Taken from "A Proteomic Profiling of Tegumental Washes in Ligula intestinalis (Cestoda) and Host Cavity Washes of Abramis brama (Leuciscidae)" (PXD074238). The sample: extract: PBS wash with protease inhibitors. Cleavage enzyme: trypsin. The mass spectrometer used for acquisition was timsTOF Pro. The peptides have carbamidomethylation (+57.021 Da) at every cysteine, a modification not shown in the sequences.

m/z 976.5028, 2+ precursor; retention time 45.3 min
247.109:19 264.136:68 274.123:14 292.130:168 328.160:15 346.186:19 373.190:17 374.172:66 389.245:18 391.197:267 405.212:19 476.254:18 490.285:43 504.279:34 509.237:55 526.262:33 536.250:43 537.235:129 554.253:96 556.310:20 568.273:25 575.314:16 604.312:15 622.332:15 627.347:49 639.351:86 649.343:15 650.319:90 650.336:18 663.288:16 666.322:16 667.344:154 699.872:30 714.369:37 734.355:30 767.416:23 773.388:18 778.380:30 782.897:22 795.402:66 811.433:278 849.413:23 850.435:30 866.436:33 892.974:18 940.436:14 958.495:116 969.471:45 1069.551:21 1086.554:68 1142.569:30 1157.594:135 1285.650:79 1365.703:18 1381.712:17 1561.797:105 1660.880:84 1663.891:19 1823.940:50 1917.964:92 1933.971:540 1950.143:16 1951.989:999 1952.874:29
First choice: no peptide assigned